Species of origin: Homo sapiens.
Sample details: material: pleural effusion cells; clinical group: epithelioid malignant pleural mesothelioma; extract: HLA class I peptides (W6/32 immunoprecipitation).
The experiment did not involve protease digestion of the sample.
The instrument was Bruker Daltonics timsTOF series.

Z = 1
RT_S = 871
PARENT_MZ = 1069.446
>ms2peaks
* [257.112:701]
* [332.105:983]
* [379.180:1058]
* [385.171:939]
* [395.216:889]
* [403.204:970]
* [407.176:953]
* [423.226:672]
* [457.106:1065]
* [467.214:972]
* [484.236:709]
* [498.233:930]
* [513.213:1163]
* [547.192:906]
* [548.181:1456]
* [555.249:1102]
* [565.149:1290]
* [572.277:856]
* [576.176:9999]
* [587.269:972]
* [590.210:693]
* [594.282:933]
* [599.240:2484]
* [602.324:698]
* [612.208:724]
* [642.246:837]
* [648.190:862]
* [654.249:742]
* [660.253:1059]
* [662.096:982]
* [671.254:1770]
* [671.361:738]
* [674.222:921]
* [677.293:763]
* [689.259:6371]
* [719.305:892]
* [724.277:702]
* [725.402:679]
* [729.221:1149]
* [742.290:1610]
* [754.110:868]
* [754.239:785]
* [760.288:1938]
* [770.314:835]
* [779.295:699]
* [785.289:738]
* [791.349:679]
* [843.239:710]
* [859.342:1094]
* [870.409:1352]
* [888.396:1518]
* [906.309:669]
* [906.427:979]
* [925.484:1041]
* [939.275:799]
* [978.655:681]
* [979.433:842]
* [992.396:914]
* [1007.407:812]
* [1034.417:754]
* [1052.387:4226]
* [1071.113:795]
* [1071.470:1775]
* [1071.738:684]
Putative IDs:
1) DTDDEIAKY (90%)
Mods: none
Molecular formula: C45H68N10O20
Intensity explained: 34%
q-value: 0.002
Protein match: Calnexin (CANX, P27824)
Location: 92-100
Observed mass: 1068.439 Da
Residues whose order the peaks leave open: D1-D3, D4-E5
Matched peaks:
m/z 576.176: b5+
m/z 689.259: b6+
m/z 760.288: b7+
m/z 671.254: b6-H2O+
m/z 742.290: b7-H2O+
m/z 888.396: b8+
m/z 548.181: a5+
m/z 870.409: b8-H2O+
m/z 332.105: b3+